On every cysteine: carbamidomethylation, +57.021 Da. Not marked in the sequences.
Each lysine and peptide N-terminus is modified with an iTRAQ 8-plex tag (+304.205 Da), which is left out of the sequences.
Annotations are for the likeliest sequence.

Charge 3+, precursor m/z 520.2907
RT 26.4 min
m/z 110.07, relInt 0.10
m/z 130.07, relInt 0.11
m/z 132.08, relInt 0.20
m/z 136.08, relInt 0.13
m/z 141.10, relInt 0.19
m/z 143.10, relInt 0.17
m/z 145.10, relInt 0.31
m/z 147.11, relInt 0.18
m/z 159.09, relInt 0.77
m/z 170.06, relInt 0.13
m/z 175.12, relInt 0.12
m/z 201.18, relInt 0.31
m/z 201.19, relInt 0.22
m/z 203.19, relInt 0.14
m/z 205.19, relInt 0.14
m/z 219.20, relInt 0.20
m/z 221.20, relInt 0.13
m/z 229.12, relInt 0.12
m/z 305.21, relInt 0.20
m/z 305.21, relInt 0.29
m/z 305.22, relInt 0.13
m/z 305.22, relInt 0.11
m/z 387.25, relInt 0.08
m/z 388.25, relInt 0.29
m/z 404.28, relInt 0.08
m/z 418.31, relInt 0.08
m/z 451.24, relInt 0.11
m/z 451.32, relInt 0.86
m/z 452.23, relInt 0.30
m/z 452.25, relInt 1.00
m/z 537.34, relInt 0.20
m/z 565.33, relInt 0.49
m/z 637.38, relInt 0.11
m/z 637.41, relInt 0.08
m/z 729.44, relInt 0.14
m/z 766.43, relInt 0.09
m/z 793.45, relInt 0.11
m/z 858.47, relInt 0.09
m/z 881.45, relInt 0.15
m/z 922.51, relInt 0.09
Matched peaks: 451.32 (y1); 637.41 (y2); 766.43 (y3); 881.45 (y4); 452.25 (b1); 565.33 (b2); 793.45 (b4); 922.51 (b5); 537.34 (a2); 229.12 (int. LD); 159.09 (immonium W); 305.21 (intact tag)
Sequence: M[Oxidation]ILDEWK [99%]
Precursor mass error: -11.8 ppm; Matched intensity: 48%; Cleavages seen: 6 of 6; Stretches of unproven order: none

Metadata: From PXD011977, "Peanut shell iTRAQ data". The biological material was derived from Arachis hypogaea. Conditions of this sample: run type: fraction series; material: shell; extract: high-pH reversed-phase peptide fraction; itraq channels: mixed treatment conditions. The digest was prepared with trypsin. Mass spectrometer used: TripleTOF 5600.